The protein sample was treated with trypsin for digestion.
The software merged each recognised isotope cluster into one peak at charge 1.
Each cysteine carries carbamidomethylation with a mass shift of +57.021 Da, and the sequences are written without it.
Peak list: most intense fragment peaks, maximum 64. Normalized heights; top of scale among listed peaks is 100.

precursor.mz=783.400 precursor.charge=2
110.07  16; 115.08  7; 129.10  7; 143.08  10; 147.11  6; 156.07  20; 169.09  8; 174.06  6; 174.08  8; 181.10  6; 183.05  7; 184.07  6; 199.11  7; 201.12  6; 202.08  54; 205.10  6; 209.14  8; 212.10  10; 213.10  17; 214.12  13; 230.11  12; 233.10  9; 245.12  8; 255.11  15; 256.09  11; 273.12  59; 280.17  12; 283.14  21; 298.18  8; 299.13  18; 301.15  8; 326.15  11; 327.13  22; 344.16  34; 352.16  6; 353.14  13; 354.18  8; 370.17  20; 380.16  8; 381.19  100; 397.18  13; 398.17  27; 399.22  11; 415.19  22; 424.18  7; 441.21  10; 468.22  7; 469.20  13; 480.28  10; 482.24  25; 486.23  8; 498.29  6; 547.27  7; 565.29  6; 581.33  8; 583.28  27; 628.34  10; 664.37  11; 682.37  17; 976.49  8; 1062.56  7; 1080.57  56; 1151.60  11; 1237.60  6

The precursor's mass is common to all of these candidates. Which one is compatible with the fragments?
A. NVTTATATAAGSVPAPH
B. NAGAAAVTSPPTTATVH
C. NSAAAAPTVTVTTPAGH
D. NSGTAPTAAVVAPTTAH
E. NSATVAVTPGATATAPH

C.

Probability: 0.99
Annotation:
110.07 → immonium H
156.07 → y1
174.08 → a2
181.10 → internal PT-H2O
184.07 → b2-H2O
199.11 → internal PT
201.12 → internal TV
202.08 → b2
212.10 → internal SAA-H2O
213.10 → y2
214.12 → internal AAA
230.11 → internal SAA
245.12 → a3
255.11 → b3-H2O
256.09 → b3-NH3
273.12 → b3
280.17 → internal PTV-H2O
298.18 → internal PTV
301.15 → internal SAAA
326.15 → b4-H2O
327.13 → b4-NH3
344.16 → b4
381.19 → y4
397.18 → b5-H2O
398.17 → b5-NH3
399.22 → internal PTVT
415.19 → b5
468.22 → b6-H2O
469.20 → b6-NH3
482.24 → y5
486.23 → b6
498.29 → internal PTVTV
583.28 → b7
1062.56 → y11-H2O
1080.57 → y11
1151.60 → y12